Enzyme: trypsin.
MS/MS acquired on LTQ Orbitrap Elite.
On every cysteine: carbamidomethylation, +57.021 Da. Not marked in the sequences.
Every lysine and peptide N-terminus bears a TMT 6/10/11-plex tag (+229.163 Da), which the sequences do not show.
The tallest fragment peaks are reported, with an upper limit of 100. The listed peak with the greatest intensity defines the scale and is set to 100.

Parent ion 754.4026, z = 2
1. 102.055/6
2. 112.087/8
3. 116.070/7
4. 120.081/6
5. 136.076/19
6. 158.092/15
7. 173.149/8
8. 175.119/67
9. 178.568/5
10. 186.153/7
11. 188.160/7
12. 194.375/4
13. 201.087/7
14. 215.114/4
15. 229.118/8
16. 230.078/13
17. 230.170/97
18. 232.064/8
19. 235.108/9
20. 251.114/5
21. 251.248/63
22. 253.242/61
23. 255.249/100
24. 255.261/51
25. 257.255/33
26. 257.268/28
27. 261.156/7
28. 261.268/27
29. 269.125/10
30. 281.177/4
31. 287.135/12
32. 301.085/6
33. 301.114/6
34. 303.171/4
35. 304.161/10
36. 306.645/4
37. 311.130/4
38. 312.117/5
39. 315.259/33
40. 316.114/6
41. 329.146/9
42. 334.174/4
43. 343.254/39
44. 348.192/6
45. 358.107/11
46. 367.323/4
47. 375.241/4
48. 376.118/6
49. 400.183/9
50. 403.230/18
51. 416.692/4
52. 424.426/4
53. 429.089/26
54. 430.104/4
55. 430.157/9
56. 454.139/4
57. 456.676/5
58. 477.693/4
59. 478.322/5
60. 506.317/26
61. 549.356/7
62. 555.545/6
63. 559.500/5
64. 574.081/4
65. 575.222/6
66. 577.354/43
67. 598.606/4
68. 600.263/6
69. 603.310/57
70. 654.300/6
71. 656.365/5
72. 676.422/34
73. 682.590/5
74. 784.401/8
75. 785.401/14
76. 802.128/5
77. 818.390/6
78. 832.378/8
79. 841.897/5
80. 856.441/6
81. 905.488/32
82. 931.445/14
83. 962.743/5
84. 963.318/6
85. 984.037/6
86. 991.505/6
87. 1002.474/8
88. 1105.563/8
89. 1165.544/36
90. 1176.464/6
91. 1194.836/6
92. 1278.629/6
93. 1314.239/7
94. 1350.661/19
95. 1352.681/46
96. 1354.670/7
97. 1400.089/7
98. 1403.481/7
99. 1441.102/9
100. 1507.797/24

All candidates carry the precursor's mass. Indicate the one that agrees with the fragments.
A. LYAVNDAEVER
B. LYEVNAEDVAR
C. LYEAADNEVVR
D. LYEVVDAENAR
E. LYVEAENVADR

The peptide is LYAVNDAEVER (A).

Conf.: 99%
Marked peaks:
230.17 cleaved tag
175.12 y1
603.31 y5
577.35 b3
343.25 b1
1165.54 y10
676.42 b4
315.26 a1
905.49 b6
506.32 b2
1507.80 p
136.08 imm Y
403.23 y3
158.09 y1-NH3
931.45 y8
287.14 y2-NH3
304.16 y2
329.15 internal VND
430.16 internal NDAE
400.18 internal AVND
112.09 imm R-NH3
832.38 y7
1105.56 b8
1002.47 y9
549.36 a3
301.11 internal NDA
102.06 imm E
316.11 internal DAE
478.32 a2
416.69 y7²⁺
334.17 internal YAV